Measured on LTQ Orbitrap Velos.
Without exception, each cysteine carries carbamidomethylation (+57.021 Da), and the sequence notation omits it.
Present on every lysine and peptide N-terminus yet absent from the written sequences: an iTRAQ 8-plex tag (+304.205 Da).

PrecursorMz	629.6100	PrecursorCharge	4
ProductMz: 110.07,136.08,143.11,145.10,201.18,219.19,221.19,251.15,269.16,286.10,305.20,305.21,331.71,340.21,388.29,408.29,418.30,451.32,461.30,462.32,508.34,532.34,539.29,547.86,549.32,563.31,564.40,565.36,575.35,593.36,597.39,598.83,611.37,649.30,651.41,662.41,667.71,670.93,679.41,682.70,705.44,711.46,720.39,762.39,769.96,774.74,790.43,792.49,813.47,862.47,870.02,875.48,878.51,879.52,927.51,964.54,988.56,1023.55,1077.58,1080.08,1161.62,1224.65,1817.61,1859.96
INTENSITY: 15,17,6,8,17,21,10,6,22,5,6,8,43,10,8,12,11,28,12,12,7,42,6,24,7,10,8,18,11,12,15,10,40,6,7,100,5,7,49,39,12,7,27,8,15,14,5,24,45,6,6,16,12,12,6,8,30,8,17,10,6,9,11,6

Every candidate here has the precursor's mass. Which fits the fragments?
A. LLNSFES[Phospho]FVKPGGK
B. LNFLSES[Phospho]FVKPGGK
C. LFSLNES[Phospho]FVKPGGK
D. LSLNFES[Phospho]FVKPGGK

Answer: B
Matching the b and y ions to the spectrum gives 11 for A, 15 for B, 11 for C and 11 for D.

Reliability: high, 98%
Assigned peaks: 662.41: y4+; 679.41: b3+; 813.47: y10-H3PO4++; 331.71: y4++; 532.34: b2+; 451.32: y1+; 547.86: y5++; 792.49: b4+; 565.36: y3+; 1077.58: b7-H3PO4+; 769.96: y9-H3PO4++; 597.39: y6++; 879.52: b5+; 878.51: b10-H3PO4++; 705.44: y8-H3PO4++; 418.30: b1+; 1224.65: b8-H3PO4+; 305.21: tag ion; 508.34: y2+; 651.41: a3+; 670.93: y7++; 862.47: y10++; 870.02: y11-H3PO4++; 927.51: b10++